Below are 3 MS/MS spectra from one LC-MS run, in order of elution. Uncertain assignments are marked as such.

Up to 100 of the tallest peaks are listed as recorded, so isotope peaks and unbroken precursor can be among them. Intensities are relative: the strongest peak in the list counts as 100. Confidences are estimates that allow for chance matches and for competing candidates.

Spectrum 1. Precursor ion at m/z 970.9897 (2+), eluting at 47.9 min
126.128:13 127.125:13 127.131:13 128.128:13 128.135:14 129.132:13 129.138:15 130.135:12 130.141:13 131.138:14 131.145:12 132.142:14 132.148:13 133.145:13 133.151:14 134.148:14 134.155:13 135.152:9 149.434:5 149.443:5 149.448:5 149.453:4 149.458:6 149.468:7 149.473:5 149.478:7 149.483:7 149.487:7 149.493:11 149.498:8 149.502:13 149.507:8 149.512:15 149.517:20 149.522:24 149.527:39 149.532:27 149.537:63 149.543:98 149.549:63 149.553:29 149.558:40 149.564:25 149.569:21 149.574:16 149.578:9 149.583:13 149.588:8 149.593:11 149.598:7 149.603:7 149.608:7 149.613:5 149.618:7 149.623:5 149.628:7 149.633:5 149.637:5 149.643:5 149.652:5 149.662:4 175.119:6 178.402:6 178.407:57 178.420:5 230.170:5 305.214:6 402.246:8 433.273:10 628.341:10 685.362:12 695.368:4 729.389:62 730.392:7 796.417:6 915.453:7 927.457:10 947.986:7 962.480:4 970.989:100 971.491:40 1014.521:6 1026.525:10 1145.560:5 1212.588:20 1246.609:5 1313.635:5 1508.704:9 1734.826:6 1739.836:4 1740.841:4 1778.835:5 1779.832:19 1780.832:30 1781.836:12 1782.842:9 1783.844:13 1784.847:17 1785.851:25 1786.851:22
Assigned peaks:
y(1)	175.119
y(3)	402.246
y(5)	628.341
y(6)	729.389
y(8)	915.453
y(9)	1014.521
y(10)	1145.560
y(11)	1246.609
y(13)	1508.704
b(1)	433.273
b(3)	695.368
b(4)	796.417
b(5)	927.457
b(6)	1026.525
b(8)	1212.588
b(9)	1313.635
prec^2	970.989
cleaved tag	305.214
tag reporter	126.128
tag reporter	127.125
tag reporter	127.131
tag reporter	128.128
tag reporter	128.135
tag reporter	129.132
tag reporter	129.138
tag reporter	130.135
tag reporter	130.141
tag reporter	131.138
tag reporter	131.145
tag reporter	132.142
tag reporter	132.148
tag reporter	133.145
tag reporter	133.151
tag reporter	134.148
tag reporter	134.155
tag reporter	135.152
y(6) isotope	730.392
prec^2 isotope	971.491
Top hit: (tmtpro)-QS(fo)FTMVADTPENLR, good, 90%
PTMs: a TMTpro tag on the N-terminus and formylation on S2 | Precursor error: +0.7 ppm | Intensity explained: 38% | Bond coverage: 9 of 13 | Source protein: LIM and SH3 domain protein 1 (LASP1, Q14847) | Residues: 60-73

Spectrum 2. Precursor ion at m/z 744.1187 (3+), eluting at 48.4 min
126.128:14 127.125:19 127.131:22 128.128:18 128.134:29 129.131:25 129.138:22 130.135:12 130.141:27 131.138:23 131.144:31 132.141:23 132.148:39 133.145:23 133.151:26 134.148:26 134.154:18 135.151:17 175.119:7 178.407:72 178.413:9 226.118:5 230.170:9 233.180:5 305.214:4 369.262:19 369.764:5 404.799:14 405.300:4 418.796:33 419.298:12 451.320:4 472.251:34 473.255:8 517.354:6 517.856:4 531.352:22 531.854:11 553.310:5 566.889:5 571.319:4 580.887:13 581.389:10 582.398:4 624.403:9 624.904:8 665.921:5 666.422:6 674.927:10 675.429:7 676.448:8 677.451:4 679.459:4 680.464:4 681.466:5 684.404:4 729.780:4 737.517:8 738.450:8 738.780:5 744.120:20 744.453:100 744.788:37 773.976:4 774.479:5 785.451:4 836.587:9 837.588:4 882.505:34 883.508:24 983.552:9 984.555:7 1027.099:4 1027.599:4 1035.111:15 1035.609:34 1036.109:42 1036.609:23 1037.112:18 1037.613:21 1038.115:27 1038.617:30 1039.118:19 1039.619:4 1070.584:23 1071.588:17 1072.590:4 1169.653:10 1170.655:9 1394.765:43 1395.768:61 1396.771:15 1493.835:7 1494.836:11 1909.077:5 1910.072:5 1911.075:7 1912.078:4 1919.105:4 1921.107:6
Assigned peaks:
y(1)	175.119
y(4)	472.251
y(5)	571.319
y(6)	684.404
y(7)	785.451
y(8)	882.505
y(9)	983.552
y(10)	1070.584
y(11)	1169.653
y(13)	1394.765
y(14)	1493.835
b(1)	737.517
b(1)^2	369.262
b(2)	836.587
b(2)^2	418.796
b(4)^2	531.352
b(5)^2	580.887
b(6)^2	624.403
b(7)^2	674.927
b(9)^2	773.976
y(5)-H2O	553.310
b(7)-H2O^2	665.921
prec-NH3^3	738.450
prec^3	744.120
int(PQ)	226.118
cleaved tag	305.214
tag reporter	126.128
tag reporter	127.125
tag reporter	127.131
tag reporter	128.128
tag reporter	128.134
tag reporter	129.131
tag reporter	129.138
tag reporter	130.135
tag reporter	130.141
tag reporter	131.138
tag reporter	131.144
tag reporter	132.141
tag reporter	132.148
tag reporter	133.145
tag reporter	133.151
tag reporter	134.148
tag reporter	134.154
tag reporter	135.151
b(1)^2 isotope	369.764
b(2)^2 isotope	419.298
y(4) isotope	473.255
b(4)^2 isotope	531.854
b(5)^2 isotope	581.389
b(6)^2 isotope	624.904
b(7)-H2O^2 isotope	666.422
b(7)^2 isotope	675.429
prec-NH3^3 isotope	738.780
b(9)^2 isotope	774.479
b(2) isotope	837.588
y(8) isotope	883.508
y(9) isotope	984.555
y(10) isotope	1071.588
y(10) 2nd isotope	1072.590
y(11) isotope	1170.655
y(13) isotope	1395.768
y(13) 2nd isotope	1396.771
y(14) isotope	1494.836
Top hit: (tmtpro)-K(tmtpro)VPQVSTPTLVE(-h2o)VSR, fair, 80% or (tmtpro)-K(tmtpro)VPQVSTPTLVEVS(-h2o)R, speculative, 5%

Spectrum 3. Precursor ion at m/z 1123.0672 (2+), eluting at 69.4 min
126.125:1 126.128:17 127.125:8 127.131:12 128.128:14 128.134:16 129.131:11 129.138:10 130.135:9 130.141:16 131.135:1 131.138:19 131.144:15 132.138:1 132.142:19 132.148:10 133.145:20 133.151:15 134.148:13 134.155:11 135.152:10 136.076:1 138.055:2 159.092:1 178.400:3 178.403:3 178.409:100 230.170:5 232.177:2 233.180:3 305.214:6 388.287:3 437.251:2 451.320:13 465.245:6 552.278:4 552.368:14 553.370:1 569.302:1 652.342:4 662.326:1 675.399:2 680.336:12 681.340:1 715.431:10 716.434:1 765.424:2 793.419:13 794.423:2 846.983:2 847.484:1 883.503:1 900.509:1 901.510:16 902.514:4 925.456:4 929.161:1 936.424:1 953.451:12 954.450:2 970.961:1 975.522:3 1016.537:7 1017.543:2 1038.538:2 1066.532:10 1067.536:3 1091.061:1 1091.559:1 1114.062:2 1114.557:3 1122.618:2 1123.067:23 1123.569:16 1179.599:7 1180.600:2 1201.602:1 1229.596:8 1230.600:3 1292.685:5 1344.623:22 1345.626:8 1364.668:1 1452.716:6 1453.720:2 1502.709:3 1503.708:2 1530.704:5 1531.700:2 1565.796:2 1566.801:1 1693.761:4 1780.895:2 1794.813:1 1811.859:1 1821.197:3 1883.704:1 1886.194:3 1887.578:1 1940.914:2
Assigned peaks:
y(1)	451.320
y(2)	552.368
y(3)	715.431
y(4)	901.510
y(5)	1016.537
y(6)	1179.599
y(7)	1292.685
y(8)	1452.716
y(9)	1565.796
y(11)	1780.895
b(1)	465.245
b(2)	552.278
b(3)	680.336
b(4)	793.419
b(5)	953.451
b(6)	1066.532
b(7)	1229.596
b(8)	1344.623
b(9)	1530.704
b(10)	1693.761
b(11)	1794.813
y(4)-H2O	883.503
b(3)-H2O	662.326
b(5)-NH3	936.424
a(1)	437.251
a(3)	652.342
a(4)	765.424
a(5)	925.456
a(6)	1038.538
a(7)	1201.602
a(9)	1502.709
prec-H2O^2	1114.062
prec-NH3^2	1114.557
prec^2	1123.067
immonium Y	136.076
immonium W	159.092
cleaved tag	305.214
tag reporter	126.125
tag reporter	126.128
tag reporter	127.125
tag reporter	127.131
tag reporter	128.128
tag reporter	128.134
tag reporter	129.131
tag reporter	129.138
tag reporter	130.135
tag reporter	130.141
tag reporter	131.135
tag reporter	131.138
tag reporter	131.144
tag reporter	132.138
tag reporter	132.142
tag reporter	132.148
tag reporter	133.145
tag reporter	133.151
tag reporter	134.148
tag reporter	134.155
tag reporter	135.152
y(2) isotope	553.370
b(3) isotope	681.340
y(3) isotope	716.434
b(4) isotope	794.423
y(4) isotope	902.514
b(5) isotope	954.450
y(5) isotope	1017.543
b(6) isotope	1067.536
prec^2 isotope	1123.569
y(6) isotope	1180.600
b(7) isotope	1230.600
b(8) isotope	1345.626
y(8) isotope	1453.720
a(9) isotope	1503.708
b(9) isotope	1531.700
y(9) isotope	1566.801
Top hit: (tmtpro)-C(cam)SQLC(cam)LYDWYTK(tmtpro), firm, 99%
PTMs: a TMTpro tag on the N-terminus, carbamidomethylation on C1, carbamidomethylation on C5 and a TMTpro tag on K12 | Precursor error: -0.3 ppm | Intensity explained: 78% | Bond coverage: 11 of 11 | Source protein: Acylamino-acid-releasing enzyme (APEH, P13798) | Residues: 328-339

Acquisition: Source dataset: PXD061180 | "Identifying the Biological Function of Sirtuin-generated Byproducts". organism=Homo sapiens. Conditions of this sample: strain: HCT116; material: cell lysate; extract: soluble fraction after 48-58 °C heat gradient; multiplexed treatments: water control, O-acetyl-ADP-ribose, ADP-ribose, nicotinamide, NAD, AMP (1 mM each). The digestion used trypsin. Measured on Orbitrap Fusion Lumos (HCD).